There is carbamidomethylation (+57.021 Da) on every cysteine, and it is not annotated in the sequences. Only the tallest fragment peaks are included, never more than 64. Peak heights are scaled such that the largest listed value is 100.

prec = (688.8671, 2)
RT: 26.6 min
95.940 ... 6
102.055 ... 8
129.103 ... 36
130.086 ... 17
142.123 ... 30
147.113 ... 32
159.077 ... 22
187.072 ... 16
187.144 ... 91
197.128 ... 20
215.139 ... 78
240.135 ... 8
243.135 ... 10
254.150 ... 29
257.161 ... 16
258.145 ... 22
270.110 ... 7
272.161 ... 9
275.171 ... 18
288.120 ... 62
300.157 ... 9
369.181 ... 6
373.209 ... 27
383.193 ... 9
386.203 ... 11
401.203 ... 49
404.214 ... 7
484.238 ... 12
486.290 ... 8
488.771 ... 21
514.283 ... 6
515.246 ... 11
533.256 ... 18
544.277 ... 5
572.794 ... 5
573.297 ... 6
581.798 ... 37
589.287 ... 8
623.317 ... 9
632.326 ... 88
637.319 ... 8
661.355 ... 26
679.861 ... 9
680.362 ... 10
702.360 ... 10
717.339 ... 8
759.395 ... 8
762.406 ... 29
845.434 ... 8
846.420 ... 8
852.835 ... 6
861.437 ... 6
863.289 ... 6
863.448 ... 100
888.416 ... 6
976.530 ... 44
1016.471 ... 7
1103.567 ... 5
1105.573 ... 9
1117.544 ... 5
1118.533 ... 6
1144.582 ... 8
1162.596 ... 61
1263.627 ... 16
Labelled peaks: 147.113 y1, 275.171 y2, 404.214 y3, 533.256 y4, 661.355 y5, 762.406 y6, 863.448 y7, 976.530 y8, 488.771 y8 2+, 1105.573 y9, 1162.596 y10, 581.798 y10 2+, 1263.627 y11, 632.326 y11 2+, 215.139 b2, 272.161 b3, 401.203 b4, 514.283 b5, 129.103 y1-H2O, 130.086 y1-NH3, 257.161 y2-H2O, 258.145 y2-NH3, 386.203 y3-H2O, 515.246 y4-H2O, 845.434 y7-H2O, 846.420 y7-NH3, 1144.582 y10-H2O, 572.794 y10-H2O 2+, 573.297 y10-NH3 2+, 623.317 y11-H2O 2+, 197.128 b2-H2O, 254.150 b3-H2O, 383.193 b4-H2O, 187.144 a2, 373.209 a4, 486.290 a5, 679.861 precursor-H2O 2+, 680.362 precursor-NH3 2+, 159.077 internal-TG, 187.072 internal-GE, 243.135 internal-EI, 270.110 internal-TGE-H2O, 288.120 internal-TGE, 300.157 internal-GEI, 102.055 imm E
Suggested sequence: ITGEITTKEEQK
Confidence: 99%
Mods: none | Molecular formula: C58H101N15O23 | Calculated monoisotopic mass: 1375.7195 Da | Share of listed intensity explained: 88% | Residues whose order the peaks leave open: none

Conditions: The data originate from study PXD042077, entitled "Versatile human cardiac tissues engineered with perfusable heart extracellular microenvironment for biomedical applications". Sample organism: Sus scrofa domesticus. Sample conditions: material: decellularized heart extracellular matrix hydrogel. Enzymatic digestion was performed using trypsin. Note that the data were acquired on Q Exactive HF with HCD fragmentation.